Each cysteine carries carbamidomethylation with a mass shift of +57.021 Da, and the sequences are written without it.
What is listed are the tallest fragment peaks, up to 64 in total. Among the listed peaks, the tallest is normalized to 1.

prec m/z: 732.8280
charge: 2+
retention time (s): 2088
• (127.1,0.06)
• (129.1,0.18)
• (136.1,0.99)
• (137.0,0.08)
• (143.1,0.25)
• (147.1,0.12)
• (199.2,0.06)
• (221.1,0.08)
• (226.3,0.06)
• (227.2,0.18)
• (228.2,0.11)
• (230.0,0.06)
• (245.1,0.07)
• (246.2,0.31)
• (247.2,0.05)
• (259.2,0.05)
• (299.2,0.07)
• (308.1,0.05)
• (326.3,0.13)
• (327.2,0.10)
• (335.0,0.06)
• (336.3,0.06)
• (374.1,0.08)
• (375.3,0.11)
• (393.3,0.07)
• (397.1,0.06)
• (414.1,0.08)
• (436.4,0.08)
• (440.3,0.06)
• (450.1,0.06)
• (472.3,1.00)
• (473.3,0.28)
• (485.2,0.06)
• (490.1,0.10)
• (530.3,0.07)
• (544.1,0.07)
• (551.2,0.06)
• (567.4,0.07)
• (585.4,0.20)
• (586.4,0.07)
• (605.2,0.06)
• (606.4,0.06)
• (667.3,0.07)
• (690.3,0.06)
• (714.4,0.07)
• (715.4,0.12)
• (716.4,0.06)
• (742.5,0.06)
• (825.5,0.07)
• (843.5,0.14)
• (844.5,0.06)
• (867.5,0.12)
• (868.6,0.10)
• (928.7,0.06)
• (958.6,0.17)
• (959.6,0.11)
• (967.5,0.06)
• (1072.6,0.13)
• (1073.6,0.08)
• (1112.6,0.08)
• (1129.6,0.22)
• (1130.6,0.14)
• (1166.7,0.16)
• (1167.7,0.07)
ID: GDYGNDEELPEVK 0.99
Modified residues: none | Molecular formula: C62H93N15O26 | Mass error: -0.1 ppm | Matched intensity: 60% | Protein: Uncharacterized protein (A0A913XFM2) | Taxon: Exaiptasia diaphana | Observed mass: 1463.641 Da | Residues the ladder does not order: G1-Y3
Peak assignments: 129.1 y1-H2O, 136.1 imm. Y, 147.1 y1, 246.2 y2, 308.1 a3, 336.3 b3, 375.3 y3, 393.3 b4, 472.3 y4, 473.3 y4 M+1, 567.4 y5-H2O, 585.4 y5, 586.4 y5 M+1, 605.2 b6-NH3, 714.4 y6, 825.5 y7-H2O, 843.5 y7, 844.5 y7 M+1, 958.6 y8, 959.6 y8 M+1, 1072.6 y9, 1073.6 y9 M+1, 1112.6 y10-NH3, 1129.6 y10, 1130.6 y10 M+1

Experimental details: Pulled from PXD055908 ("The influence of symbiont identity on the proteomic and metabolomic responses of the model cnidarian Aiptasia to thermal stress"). Species of origin: Exaiptasia diaphana. Digestion of the proteins employed trypsin. Instrument and fragmentation method: Orbitrap Fusion Lumos, HCD. Expect fragment mass errors of up to 0.5 m/z.